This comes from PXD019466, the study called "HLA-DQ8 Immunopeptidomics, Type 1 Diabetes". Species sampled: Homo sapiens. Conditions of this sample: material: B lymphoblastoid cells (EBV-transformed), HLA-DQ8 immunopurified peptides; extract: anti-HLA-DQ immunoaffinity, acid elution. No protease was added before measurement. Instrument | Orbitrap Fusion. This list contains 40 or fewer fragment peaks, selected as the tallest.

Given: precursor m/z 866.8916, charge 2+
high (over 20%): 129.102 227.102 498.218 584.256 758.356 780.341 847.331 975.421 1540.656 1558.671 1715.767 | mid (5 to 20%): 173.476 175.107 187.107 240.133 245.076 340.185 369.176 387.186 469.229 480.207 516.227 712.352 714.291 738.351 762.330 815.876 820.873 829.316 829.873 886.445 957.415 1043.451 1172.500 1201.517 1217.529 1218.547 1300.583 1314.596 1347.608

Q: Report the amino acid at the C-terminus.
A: Glycine [G].

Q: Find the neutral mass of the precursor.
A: Computed: 1731.769 Da. Method: (m/z − 1.00728) × 2.

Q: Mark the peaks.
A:
* 175.107 = y2 +VG
* 758.356 = y7
* 886.445 = y8 +K
* 387.186 = b3 +EEK
* 516.227 = b4 +E
* 847.331 = b7 +SED
* 975.421 = b8 +K
* 1201.517 = b10 +PE
* 1314.596 = b11 +I
* 1558.671 = b13 +ED
* 369.176 = b3-H2O
* 498.218 = b4-H2O
* 714.291 = b6-H2O
* 829.316 = b7-H2O
* 957.415 = b8-H2O
* 1540.656 = b13-H2O
* 227.102 = int PE
* 245.076 = int ED
* 340.185 = int PEI
* 469.229 = int PEIE
* 584.256 = int PEIED

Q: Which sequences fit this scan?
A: EEKESEDKPEIEDVG [very strong, 99%]

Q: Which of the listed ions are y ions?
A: y2, y7 and y8.

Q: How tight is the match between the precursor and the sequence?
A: Expected m/z 866.8916; deviation 0.0 ppm.